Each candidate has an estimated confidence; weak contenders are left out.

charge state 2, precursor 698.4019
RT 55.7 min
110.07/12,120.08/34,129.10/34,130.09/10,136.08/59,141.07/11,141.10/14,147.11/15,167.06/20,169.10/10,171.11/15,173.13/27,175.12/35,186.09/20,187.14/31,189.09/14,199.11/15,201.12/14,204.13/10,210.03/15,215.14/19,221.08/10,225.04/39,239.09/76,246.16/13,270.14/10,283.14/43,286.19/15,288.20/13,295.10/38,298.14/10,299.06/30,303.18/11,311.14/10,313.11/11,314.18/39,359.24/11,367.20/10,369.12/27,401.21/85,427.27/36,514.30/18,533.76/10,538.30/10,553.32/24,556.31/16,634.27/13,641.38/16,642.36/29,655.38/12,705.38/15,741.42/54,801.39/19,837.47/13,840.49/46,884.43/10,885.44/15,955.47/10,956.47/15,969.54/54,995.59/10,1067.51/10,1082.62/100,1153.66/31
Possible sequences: {"K[+114.0429]ALEVVQIPER": "firm, 99%"}
PTMs: a diglycine remnant of ubiquitin on K1; Molecular formula: C61H106N18O19; Monoisotopic mass: 1394.7882 Da; Explained intensity: 39%; Cleavages seen: 9 of 10; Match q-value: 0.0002; Organism: Phaffia rhodozyma; Neutral mass: 1394.789 Da; Order not shown by the fragments: P9-E10
Labelled peaks:
- 175.12: y1
- 286.19: a2
- 314.18: b2
- 401.21: y3
- 427.27: b3
- 514.30: y4
- 538.30: b4-18
- 556.31: b4
- 642.36: y5
- 655.38: b5
- 741.42: y6
- 840.49: y7
- 969.54: y8
- 995.59: b8
- 1082.62: y9
- 1153.66: y10

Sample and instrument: The biological source of the sample is Phaffia rhodozyma. Experimental condition: strain: CBS 6938; genotype: wild type; material: cells; time: 12 h culture; extract: K-ε-GG ubiquitin remnant peptide enrichment. The digesting enzyme was trypsin. MS/MS on Q Exactive HF-X, fragmentation by HCD.